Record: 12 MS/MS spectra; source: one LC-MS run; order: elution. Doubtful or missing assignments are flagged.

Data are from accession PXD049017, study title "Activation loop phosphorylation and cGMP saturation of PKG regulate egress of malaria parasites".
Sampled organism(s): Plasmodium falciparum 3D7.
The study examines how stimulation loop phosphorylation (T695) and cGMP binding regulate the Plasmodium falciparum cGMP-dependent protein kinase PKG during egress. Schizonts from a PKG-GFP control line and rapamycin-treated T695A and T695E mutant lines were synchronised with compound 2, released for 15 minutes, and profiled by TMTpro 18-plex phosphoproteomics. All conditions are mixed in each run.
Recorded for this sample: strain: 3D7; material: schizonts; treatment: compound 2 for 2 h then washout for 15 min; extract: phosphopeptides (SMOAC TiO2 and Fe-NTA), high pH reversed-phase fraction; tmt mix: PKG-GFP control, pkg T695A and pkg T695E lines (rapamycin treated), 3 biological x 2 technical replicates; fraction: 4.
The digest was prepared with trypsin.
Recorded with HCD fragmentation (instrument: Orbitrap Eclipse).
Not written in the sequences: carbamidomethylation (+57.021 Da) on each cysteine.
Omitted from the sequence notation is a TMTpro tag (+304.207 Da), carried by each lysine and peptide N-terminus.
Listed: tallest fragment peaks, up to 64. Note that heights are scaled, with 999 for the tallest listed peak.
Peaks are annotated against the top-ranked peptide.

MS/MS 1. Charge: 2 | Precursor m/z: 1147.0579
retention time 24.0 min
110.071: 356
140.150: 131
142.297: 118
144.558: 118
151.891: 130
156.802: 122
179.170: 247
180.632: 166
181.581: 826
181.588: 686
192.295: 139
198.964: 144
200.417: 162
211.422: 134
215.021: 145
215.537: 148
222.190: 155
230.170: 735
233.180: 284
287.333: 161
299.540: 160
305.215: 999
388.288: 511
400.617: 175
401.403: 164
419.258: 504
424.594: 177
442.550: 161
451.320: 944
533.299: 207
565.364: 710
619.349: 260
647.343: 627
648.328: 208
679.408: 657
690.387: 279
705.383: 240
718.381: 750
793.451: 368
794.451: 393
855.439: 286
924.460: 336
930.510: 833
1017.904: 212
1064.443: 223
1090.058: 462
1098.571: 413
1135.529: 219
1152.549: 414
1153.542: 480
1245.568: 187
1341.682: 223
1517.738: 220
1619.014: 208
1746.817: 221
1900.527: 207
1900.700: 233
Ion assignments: y1 +K (451.320) | y2 +N (565.364) | y3 +N (679.408) | y4 +N (793.451) | y5 +H (930.510) | b1 +N (419.258) | b2 +N (533.299) | b3 +N (647.343) | b4 +A (718.381) | b5 +H (855.439) | b6-H3PO4 (924.460) | b8-H3PO4 (1152.549) | a3 (619.349) | a4 (690.387) | immonium H (110.071) | intact tag (305.215) | b8-H3PO4 iso1 (1153.542)
Suggested sequence: NNNAHS(+79.97)NNIHNNNK (very high)
Organism: Plasmodium falciparum

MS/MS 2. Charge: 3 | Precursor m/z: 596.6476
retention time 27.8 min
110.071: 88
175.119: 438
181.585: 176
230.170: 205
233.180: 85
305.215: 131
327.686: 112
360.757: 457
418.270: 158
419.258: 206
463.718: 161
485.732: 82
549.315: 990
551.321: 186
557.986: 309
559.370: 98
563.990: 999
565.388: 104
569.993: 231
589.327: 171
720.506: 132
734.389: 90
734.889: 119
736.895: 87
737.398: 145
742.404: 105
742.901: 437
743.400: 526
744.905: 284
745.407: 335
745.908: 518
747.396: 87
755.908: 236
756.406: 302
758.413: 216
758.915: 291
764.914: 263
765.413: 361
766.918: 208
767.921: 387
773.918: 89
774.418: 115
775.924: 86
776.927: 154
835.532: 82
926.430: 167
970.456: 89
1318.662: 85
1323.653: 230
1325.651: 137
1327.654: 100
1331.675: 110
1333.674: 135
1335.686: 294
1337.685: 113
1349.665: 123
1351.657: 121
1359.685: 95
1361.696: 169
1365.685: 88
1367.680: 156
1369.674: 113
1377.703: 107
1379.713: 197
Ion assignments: y1 +R (175.119) | y3 +IK (720.506) | y3^2 (360.757) | y4 +D (835.532) | y4^2 (418.270) | y6^2 +HE (551.321) | y8 +TS(+79.97) (1369.674) | b1 +N (419.258) | b3-H3PO4 (589.327) | b6-H3PO4 (970.456) | b6-H3PO4^2 (485.732) | prec-H3PO4^3 (563.990) | immonium H (110.071) | intact tag (305.215)
Suggested sequence: NTS(+79.97)HEDIKR (low); or NT(+79.97)SHEDIKR (low)
Too few site-determining ions to place the modification firmly.
Organism: Plasmodium falciparum

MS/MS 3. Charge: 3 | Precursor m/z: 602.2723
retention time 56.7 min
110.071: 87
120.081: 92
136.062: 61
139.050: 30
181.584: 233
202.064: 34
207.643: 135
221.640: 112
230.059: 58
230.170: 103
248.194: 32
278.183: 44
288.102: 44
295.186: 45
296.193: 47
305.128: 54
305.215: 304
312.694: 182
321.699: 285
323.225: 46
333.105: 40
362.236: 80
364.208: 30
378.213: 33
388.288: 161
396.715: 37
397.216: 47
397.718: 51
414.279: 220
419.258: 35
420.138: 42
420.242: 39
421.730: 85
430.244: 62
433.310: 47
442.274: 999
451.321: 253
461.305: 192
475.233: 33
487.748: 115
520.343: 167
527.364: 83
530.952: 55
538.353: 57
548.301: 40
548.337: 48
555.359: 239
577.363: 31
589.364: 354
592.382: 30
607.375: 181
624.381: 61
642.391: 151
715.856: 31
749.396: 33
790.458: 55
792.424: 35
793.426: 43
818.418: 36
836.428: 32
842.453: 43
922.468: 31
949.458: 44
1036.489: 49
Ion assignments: y1 +K (451.321) | y2 +S (538.353) | b1 +H (442.274) | b1^2 (221.640) | b2 +I (555.359) | b2^2 (278.183) | b3 +S (642.391) | b3^2 (321.699) | y1-H2O (433.310) | y2-H2O (520.343) | y3-H3PO4 (607.375) | b3-H2O (624.381) | b3-H2O^2 (312.694) | b4-H2O^2 (378.213) | b5-H3PO4 (842.453) | b5-H3PO4^2 (421.730) | a1 (414.279) | a2 (527.364) | immonium H (110.071) | intact tag (305.215)
Suggested sequence: HISMS(+79.97)CS(+79.97)SK (low); or HISMS(+79.97)CSS(+79.97)K (very low); or HIS(+79.97)MSCS(+79.97)SK (very low); or HIS(+79.97)MSCSS(+79.97)K (very low)
Too few site-determining ions to place the modification firmly.
Organism: Plasmodium falciparum

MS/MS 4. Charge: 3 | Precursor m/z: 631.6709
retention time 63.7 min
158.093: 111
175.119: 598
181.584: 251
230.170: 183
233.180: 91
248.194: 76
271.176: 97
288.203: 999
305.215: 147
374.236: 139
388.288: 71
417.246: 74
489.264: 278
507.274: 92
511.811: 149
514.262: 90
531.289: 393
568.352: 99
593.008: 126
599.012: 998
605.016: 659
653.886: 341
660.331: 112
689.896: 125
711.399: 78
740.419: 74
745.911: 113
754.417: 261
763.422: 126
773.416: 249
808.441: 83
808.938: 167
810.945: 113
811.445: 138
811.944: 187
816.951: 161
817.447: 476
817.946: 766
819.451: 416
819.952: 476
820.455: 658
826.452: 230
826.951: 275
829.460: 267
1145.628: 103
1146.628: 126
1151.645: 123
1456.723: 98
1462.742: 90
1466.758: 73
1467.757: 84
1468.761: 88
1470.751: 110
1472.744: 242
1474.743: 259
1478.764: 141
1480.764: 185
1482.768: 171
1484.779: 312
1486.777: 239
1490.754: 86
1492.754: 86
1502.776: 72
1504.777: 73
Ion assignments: y1 +R (175.119) | y2 +I (288.203) | y3 +E (417.246) | y4 +N (531.289) | y5 +E (660.331) | y6 +L (773.416) | y8^2 +TK (653.886) | y9^2 +D (711.399) | y1-NH3 (158.093) | y2-NH3 (271.176) | y4-NH3 (514.262) | b2-H3PO4 (489.264) | b4-H3PO4^2 (511.811) | b5-H3PO4^2 (568.352) | b7-H3PO4^2 (689.896) | b8-H3PO4^2 (754.417) | prec-H3PO4^3 (599.012) | intact tag (305.215)
Suggested sequence: S(+79.97)DTKLENEIR (very high)
Organism: Plasmodium falciparum

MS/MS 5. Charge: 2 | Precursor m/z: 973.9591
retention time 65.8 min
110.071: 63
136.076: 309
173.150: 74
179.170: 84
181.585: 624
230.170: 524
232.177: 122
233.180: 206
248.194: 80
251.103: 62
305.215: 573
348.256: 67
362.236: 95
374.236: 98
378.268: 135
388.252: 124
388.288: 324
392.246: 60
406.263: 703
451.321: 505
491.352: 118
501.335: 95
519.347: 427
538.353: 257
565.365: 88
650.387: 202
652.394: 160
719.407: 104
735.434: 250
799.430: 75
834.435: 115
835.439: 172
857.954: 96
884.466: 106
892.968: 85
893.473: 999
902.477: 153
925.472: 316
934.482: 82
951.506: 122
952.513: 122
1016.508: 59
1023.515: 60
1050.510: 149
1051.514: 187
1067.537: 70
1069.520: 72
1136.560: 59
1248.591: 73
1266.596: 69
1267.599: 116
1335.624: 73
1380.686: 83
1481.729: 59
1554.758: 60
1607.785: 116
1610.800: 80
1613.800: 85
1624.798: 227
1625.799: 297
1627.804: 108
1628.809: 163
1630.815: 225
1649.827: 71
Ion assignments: y1 +K (451.321) | y2 +S (538.353) | y3 +N (652.394) | y4 +M(+15.99) (799.430) | b1 +T (406.263) | b2 +I (519.347) | b3 +M (650.387) | y4-CH4SO (735.434) | y6-CH4SO (951.506) | b2-H2O (501.335) | b4-H3PO4 (719.407) | b5-H3PO4 (834.435) | b7-H3PO4 (1050.510) | a1 (378.268) | a2 (491.352) | intact tag (305.215) | y6-CH4SO iso1 (952.513) | b7-H3PO4 iso1 (1051.514)
Suggested sequence: TIMS(+79.97)DTDM(+15.99)NSK (high); or TIMSDT(+79.97)DM(+15.99)NSK (very low)
Too few site-determining ions to place the modification firmly.
Organism: Plasmodium falciparum

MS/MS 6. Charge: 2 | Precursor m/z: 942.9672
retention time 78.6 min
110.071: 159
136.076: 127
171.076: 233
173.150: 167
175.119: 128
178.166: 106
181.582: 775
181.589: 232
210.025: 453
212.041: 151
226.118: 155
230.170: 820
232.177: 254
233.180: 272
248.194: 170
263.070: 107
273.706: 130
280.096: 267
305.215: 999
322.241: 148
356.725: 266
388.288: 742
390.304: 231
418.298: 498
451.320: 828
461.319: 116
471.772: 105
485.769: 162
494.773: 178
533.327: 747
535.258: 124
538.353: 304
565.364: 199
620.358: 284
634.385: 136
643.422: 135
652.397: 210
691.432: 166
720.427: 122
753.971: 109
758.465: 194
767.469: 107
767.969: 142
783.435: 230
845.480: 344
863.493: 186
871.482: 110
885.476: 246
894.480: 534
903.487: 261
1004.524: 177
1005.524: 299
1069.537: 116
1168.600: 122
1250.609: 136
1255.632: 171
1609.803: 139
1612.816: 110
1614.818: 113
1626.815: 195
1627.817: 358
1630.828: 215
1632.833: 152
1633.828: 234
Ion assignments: y1 +K (451.320) | y2 +S (538.353) | y3 +N (652.397) | y4 +M (783.435) | b1 +L (418.298) | b2 +D (533.327) | b3 +S (620.358) | y3-H2O (634.385) | b7-H3PO4 (1004.524) | a1 (390.304) | intact tag (305.215)
Suggested sequence: LDSVS(+79.97)TDMNSK (moderate); or LDSVST(+79.97)DMNSK (very low)
Too few site-determining ions to place the modification firmly.
Organism: Plasmodium falciparum

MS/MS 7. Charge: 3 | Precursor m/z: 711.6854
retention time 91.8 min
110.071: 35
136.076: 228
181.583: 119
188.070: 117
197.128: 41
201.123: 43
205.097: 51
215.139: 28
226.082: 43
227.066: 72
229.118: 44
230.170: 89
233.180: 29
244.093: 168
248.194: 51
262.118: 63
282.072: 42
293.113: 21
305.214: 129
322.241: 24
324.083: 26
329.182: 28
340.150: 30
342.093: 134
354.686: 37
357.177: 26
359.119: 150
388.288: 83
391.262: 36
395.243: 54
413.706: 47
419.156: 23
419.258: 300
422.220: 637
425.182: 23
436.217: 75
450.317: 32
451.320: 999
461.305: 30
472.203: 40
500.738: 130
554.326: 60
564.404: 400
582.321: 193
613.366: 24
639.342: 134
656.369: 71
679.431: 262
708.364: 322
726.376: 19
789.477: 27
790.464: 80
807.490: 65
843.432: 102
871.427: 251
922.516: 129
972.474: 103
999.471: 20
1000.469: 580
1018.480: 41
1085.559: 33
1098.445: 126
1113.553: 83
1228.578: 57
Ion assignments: y1 +K (451.320) | y2 +I (564.404) | y3 +D (679.431) | y4 +Q (807.490) | y5 +D (922.516) | b1 +N (419.258) | b2 +Y (582.321) | b3 +G (639.342) | b6 +S(+79.97)YE (1098.445) | y4-H2O (789.477) | y4-NH3 (790.464) | y4-H2O^2 (395.243) | b4-H3PO4 (708.364) | b5-H3PO4 (871.427) | b6-H3PO4 (1000.469) | b7-H3PO4 (1113.553) | b8-H3PO4 (1228.578) | a1 (391.262) | a2 (554.326) | internal ID-CO (201.123) | internal ID (229.118) | internal DQ (244.093) | internal YE (293.113) | internal IDQ (357.177) | internal DQD (359.119) | internal IDQD (472.203) | immonium Y (136.076) | intact tag (305.214)
Suggested sequence: NYGS(+79.97)YEIDQDIK (very high)
Organism: Plasmodium falciparum

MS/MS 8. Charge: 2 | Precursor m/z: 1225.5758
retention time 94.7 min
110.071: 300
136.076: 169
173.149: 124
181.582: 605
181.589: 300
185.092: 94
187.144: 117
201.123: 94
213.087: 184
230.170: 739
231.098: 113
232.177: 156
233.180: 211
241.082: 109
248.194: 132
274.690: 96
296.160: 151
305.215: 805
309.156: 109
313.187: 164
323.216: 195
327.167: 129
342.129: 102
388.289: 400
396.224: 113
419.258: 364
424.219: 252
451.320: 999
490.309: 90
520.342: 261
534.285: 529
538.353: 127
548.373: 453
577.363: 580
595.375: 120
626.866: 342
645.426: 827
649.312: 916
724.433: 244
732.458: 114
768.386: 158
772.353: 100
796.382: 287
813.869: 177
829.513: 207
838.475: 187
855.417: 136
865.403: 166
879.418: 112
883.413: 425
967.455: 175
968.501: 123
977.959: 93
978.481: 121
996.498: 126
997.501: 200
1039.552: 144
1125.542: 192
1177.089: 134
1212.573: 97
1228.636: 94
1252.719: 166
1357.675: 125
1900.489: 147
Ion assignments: y1 +K (451.320) | b1 +N (419.258) | b2 +D (534.285) | b3 +D (649.312) | b4 +F (796.382) | b5 +S (883.413) | b6 +L (996.498) | b7 +E (1125.542) | b8 +S (1212.573) | y2-H3PO4 (520.342) | y3-H3PO4 (577.363) | y4-H3PO4 (724.433) | y5-H3PO4 (838.475) | y7-H3PO4 (1039.552) | y15-H3PO4^2 (967.455) | b5-H2O (865.403) | b6-H2O (978.481) | a4 (768.386) | a5 (855.417) | a6 (968.501) | intact tag (305.215)
Suggested sequence: NDDFSLESTSNNFGS(+79.97)K (very high)
Organism: Plasmodium falciparum

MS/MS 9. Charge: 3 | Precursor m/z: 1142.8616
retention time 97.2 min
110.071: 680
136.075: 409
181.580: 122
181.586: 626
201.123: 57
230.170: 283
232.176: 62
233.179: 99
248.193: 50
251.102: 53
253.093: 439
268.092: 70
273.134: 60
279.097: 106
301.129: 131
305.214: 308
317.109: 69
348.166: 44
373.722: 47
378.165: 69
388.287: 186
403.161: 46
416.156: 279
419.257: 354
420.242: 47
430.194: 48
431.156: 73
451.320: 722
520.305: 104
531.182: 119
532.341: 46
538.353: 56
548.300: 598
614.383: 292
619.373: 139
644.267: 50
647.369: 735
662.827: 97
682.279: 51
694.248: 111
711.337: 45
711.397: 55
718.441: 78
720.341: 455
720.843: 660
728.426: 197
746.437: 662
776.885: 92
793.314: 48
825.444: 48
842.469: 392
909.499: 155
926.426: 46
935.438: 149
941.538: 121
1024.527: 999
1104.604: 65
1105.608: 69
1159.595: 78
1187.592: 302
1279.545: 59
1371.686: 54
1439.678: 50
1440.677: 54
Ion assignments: y1 +K (451.320) | y2 +Y (614.383) | y3 +N (728.426) | y4 +N (842.469) | y5 +V (941.538) | y6 +Y (1104.604) | b1 +N (419.257) | b2 +E (548.300) | b3 +V (647.369) | b4 +V (746.437) | b5 +Y (909.499) | b6 +D (1024.527) | b7 +Y (1187.592) | b8^2 +H (662.827) | b9 +D (1439.678) | b9^2 (720.341) | b10^2 +I (776.885) | y3-NH3 (711.397) | y4-NH3 (825.444) | b9-H2O^2 (711.337) | b13-NH3^2 (926.426) | a2 (520.305) | a3 (619.373) | a4 (718.441) | a7 (1159.595) | internal IS (201.123) | internal YD-CO (251.102) | internal HD (253.093) | internal YH-CO (273.134) | internal YD (279.097) | internal YH (301.129) | internal SND (317.109) | internal VYD (378.165) | internal DYH (416.156) | internal DISN (430.194) | internal DYHD (531.182) | immonium H (110.071) | immonium Y (136.075) | intact tag (305.214) | b9^2 iso1 (720.843) | y6 iso1 (1105.608) | b9 iso1 (1440.677)
Suggested sequence: NEVVYDYHDISNDATS(+79.97)DYVNNYK (low); or NEVVYDYHDIS(+79.97)NDATSDYVNNYK (very low); or NEVVYDYHDISNDAT(+79.97)SDYVNNYK (very low)
Too few site-determining ions to place the modification firmly.
Organism: Plasmodium falciparum

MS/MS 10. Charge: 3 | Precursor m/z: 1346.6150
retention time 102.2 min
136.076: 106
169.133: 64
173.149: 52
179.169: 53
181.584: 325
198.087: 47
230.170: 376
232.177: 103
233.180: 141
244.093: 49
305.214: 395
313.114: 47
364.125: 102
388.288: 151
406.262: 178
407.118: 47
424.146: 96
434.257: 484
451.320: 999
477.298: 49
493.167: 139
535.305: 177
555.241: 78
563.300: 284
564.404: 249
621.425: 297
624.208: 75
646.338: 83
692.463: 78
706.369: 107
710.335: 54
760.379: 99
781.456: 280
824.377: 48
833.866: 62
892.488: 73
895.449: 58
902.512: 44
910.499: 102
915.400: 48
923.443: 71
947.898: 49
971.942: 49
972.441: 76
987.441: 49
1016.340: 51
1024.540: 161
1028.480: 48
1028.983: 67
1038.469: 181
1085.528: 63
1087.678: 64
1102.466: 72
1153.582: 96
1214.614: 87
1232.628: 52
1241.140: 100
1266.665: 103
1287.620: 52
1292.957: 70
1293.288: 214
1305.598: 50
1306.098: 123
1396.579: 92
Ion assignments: y1 +K (451.320) | y2 +L (564.404) | y3 +G (621.425) | y4 +C (781.456) | y5 +E (910.499) | y6 +N (1024.540) | y7 +E (1153.582) | y8 +I (1266.665) | b1 +E (434.257) | b2 +E (563.300) | b3 +M(+15.99) (710.335) | b4 +N (824.377) | b5 +Y (987.441) | b6 +D (1102.466) | y5-H2O (892.488) | b3-CH4SO (646.338) | b4-CH4SO (760.379) | b5-CH4SO (923.443) | b6-CH4SO (1038.469) | b9-CH4SO (1396.579) | a1 (406.262) | a2 (535.305) | internal EN (244.093) | immonium Y (136.076) | intact tag (305.214)
Suggested sequence: EEM(+15.99)NYDENDNRYILLES(+79.97)QDIENECGLK (low); or EEM(+15.99)NYDENDNRY(+79.97)ILLESQDIENECGLK (low)
Too few site-determining ions to place the modification firmly.
Organism: Plasmodium falciparum

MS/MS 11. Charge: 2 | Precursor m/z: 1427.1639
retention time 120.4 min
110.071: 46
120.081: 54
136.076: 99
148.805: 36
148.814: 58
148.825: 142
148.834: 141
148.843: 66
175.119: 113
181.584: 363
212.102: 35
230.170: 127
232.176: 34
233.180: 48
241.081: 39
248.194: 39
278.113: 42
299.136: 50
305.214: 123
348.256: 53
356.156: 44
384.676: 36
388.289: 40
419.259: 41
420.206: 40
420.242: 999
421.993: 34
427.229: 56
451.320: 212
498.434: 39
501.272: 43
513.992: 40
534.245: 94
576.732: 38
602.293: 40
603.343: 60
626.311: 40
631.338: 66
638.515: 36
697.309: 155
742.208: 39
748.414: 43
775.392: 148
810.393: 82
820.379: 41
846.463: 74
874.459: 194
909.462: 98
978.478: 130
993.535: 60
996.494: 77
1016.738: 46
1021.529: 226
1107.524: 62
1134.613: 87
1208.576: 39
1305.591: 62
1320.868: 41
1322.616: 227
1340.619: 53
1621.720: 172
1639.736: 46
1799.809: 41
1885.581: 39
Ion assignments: y1 +R (175.119) | y3 +MN (420.206) | y4 +N (534.245) | y5 +Y (697.309) | y6 +I (810.393) | y7 +V (909.462) | b1 +D (420.242) | b3 +PN (631.338) | b5 +SG (775.392) | b6 +V (874.459) | b7 +F (1021.529) | b8 +L (1134.613) | y8-H3PO4 (978.478) | y9-H3PO4 (1107.524) | y10-H3PO4 (1208.576) | y11-H3PO4 (1322.616) | y14-H3PO4 (1621.720) | a3 (603.343) | a6 (846.463) | a7 (993.535) | internal PN (212.102) | internal YN (278.113) | internal PNS (299.136) | internal PNSG (356.156) | internal PNSGVF (602.293) | immonium F (120.081) | immonium Y (136.076) | intact tag (305.214)
Suggested sequence: DPNSGVFLPSDNTES(+79.97)VIYNMNR (low); or DPNSGVFLPSDNT(+79.97)ESVIYNMNR (very low); or DPNSGVFLPS(+79.97)DNTESVIYNMNR (very low)
Too few site-determining ions to place the modification firmly.
Organism: Plasmodium falciparum

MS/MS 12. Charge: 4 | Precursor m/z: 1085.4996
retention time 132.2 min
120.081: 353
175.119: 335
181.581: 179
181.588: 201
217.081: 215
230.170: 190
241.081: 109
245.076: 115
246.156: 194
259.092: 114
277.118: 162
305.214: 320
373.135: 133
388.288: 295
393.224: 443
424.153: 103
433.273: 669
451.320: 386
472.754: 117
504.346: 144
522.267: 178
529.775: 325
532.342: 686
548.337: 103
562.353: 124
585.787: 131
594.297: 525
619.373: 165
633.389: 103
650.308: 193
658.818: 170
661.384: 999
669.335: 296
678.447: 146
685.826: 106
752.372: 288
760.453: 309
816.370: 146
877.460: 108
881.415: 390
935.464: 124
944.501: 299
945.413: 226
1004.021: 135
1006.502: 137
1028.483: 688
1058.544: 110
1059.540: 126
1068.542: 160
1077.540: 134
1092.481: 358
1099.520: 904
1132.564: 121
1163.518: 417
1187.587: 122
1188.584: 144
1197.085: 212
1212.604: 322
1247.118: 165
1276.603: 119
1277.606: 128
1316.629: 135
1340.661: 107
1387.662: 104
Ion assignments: y1 +R (175.119) | y2 +A (246.156) | y3 +F (393.224) | y4 +E (522.267) | y5 +F (669.335) | y6 +M(+15.99) (816.370) | y7 +E (945.413) | y8 +F (1092.481) | y9 +A (1163.518) | y10 +L (1276.603) | b1 +Q (433.273) | b2 +V (532.342) | b3 +E (661.384) | b4 +V (760.453) | y6-CH4SO (752.372) | y7-CH4SO (881.415) | y8-CH4SO (1028.483) | y9-CH4SO (1099.520) | y10-CH4SO (1212.604) | y11-CH4SO (1340.661) | b6-H3PO4 (944.501) | b7-H3PO4 (1058.544) | b8-H3PO4 (1187.587) | b9-H3PO4 (1316.629) | b10-H3PO4 (1387.662) | b15-H3PO4^2 (1132.564) | b16-H3PO4^2 (1197.085) | a2 (504.346) | a3 (633.389) | internal TD (217.081) | internal EE-H2O (241.081) | internal DE (245.076) | internal EE (259.092) | internal FE (277.118) | internal NEE (373.135) | internal FEM(+15.99) (424.153) | internal DK (548.337) | internal KE (562.353) | internal ADK (619.373) | immonium F (120.081) | intact tag (305.214) | b7-H3PO4 iso1 (1059.540) | b8-H3PO4 iso1 (1188.584) | y10 iso1 (1277.606)
Suggested sequence: QVEVS(+79.97)DNEEAADKEEEVTDEQLAFEM(+15.99)FEFAR (very high)
Organism: Plasmodium falciparum